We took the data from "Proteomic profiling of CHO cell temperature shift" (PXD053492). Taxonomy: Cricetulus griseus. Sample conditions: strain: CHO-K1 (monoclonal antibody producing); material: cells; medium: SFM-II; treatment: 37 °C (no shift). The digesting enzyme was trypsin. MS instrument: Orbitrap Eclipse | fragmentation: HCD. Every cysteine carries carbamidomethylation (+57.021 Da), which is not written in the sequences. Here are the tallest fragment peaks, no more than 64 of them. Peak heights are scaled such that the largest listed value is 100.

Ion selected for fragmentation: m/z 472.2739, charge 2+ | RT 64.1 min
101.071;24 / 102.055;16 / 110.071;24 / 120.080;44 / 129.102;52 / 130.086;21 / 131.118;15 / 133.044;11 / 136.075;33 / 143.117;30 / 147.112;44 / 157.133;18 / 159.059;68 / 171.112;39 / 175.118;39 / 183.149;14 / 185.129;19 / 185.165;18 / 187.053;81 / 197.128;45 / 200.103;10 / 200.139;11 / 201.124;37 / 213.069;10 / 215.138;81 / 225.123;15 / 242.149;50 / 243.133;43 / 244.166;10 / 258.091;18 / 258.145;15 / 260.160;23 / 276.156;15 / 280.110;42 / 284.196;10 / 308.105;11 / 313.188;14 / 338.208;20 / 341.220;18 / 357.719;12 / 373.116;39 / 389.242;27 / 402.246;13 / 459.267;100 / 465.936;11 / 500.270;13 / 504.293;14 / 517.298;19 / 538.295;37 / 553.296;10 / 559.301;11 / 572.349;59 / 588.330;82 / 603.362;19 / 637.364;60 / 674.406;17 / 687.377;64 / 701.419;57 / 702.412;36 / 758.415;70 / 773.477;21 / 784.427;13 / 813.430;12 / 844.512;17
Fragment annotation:
m/z 147.112: y1 +K
m/z 276.156: y2 +E
m/z 389.242: y3 +L
m/z 517.298: y4 +Q
m/z 588.330: y5 +A
m/z 701.419: y6 +L
m/z 243.133: b2 +EL
m/z 129.102: y1-H2O
m/z 130.086: y1-NH3
m/z 258.145: y2-H2O
m/z 500.270: y4-NH3
m/z 225.123: b2-H2O
m/z 338.208: b3-H2O
m/z 538.295: b5-NH3
m/z 102.055: a1
m/z 215.138: a2
m/z 313.188: int(LAQ)
m/z 101.071: imm(Q)
Candidate: ELLAQLEK
Confidence: 0.99
Chemical formula: C42H74N10O14 | Monoisotopic mass: 942.5386 Da | Precursor mass error: -5.7 ppm | Backbone bonds with an ion: 6 of 7 | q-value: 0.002 | Neutral mass: 942.533 Da